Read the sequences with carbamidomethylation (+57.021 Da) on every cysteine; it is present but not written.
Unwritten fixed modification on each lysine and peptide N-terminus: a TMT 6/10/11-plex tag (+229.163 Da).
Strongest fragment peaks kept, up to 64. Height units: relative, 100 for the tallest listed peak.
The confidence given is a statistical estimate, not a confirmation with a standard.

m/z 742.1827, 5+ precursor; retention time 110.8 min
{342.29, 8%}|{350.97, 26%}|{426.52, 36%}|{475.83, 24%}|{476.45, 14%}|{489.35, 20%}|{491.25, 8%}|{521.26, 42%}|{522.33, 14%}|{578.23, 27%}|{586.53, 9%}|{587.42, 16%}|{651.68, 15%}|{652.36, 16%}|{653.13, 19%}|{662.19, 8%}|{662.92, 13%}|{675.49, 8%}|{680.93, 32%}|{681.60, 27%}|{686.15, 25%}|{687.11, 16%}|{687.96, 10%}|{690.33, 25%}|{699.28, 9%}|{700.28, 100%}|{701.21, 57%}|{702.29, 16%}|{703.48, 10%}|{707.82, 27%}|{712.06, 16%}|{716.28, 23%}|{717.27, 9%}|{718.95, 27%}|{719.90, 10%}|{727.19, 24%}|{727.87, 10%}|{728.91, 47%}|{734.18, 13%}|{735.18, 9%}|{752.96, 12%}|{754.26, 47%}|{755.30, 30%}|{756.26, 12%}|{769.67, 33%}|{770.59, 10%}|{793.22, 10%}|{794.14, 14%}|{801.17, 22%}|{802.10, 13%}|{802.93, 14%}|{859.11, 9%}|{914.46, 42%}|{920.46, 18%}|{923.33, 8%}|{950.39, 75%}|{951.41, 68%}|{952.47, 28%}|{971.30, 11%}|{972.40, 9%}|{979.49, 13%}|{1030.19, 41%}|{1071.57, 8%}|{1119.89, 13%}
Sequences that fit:
1) GAMPPAPVPPGTPAPPGPATMMPDGTLGLTPPTTER | 90%
Formula: C161[13C]4H265N40[15N]O49S3
Calculated monoisotopic mass: 3705.8772 Da
Precursor mass error: -0.0 ppm
Explained intensity: 26%
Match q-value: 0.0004
Taxon: Mus musculus
Observed mass: 3705.877 Da
Order taken from the database: G1-A6, P7-V8, P9-M22, P23-L27, P31-R36
Peak identities: 700.28 y6; 701.21 y6 isotope; 727.87 y14^2+; 754.26 b6; 801.17 y7; 802.10 y7 isotope; 914.46 y8; 950.39 b8; 971.30 y9

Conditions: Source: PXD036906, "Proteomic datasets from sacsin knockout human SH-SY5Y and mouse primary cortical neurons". The sample was obtained from Mus musculus. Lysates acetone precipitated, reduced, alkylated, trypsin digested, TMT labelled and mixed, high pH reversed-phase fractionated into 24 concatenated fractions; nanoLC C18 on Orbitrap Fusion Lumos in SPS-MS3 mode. The digestion used trypsin. For these spectra the fragmentation method was CID. Fragments were measured at unit resolution, so match them within 0.5 m/z.